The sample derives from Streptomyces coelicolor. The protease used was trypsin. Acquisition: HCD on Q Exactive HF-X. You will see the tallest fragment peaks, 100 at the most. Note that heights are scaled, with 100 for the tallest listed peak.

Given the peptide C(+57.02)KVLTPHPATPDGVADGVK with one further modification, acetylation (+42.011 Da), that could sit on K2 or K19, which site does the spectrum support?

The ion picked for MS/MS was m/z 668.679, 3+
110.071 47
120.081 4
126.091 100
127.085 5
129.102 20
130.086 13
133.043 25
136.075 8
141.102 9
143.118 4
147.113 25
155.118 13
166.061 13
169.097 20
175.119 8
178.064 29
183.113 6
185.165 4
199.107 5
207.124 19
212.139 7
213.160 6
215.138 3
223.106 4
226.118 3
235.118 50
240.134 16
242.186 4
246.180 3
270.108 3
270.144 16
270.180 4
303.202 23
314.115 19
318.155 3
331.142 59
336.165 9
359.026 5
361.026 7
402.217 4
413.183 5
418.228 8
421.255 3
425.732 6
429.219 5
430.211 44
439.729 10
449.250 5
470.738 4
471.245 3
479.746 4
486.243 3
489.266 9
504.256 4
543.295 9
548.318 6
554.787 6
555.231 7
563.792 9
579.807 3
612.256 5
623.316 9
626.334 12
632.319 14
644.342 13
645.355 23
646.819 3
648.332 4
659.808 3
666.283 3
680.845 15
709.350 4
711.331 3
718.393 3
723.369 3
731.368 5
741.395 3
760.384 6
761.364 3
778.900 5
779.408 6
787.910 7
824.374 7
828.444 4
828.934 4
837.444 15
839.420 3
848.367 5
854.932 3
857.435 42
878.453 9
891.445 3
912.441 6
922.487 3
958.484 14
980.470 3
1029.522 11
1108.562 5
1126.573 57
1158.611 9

On the basis of b2 at 331.142, b3 at 430.211 and y12 at 1126.573, the site that fits is K2, not K19. Position of the modification: K2. Written out: C(+57.02)K(+42.01)VLTPHPATPDGVADGVK.

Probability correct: 99%
What each peak is:
126.09,Imm-K(ac)-NH3
331.14,b2
1126.57,y12
235.12,internal PH
110.07,Imm-H
430.21,b3
857.44,y9
147.11,y1
133.04,a1
645.36,y7
303.20,y3
129.10,y1-H2O
169.10,internal PA
314.12,b2-NH3
207.12,internal PH-CO
270.14,internal PAT
680.85,y14²⁺
837.44,y17²⁺
958.48,y10
632.32,y13²⁺
130.09,y1-NH3
644.34,b5
626.33,b5-H2O
1029.52,y11
439.73,b7²⁺
563.79,y12²⁺
489.27,y5
543.30,b4
623.32,y13-H2O²⁺
141.10,internal PA-CO
336.17,internal TPH
878.45,b7
418.23,y4
787.91,y16²⁺
554.79,y12-H2O²⁺
213.16,internal VL
760.38,y8
779.41,y16-H2O²⁺ 13C
449.25,internal LTPH
429.22,y9²⁺
1108.56,y12-H2O
731.37,y15²⁺
199.11,internal TP
778.90,y16-H2O²⁺
413.18,b3-NH3
402.22,a3
828.44,y17-H2O²⁺
143.12,Imm-K(ac)
479.75,y10²⁺
270.18,internal K(+42.01)V
185.17,internal VL-CO
828.93,y17-NH3²⁺
242.19,internal K(+42.01)V-CO
470.74,y10-H2O²⁺
504.26,internal PHPAT
246.18,y2
270.11,internal PDG
741.40,b6
318.16,internal TPH-H2O
215.14,internal LT
839.42,y9-H2O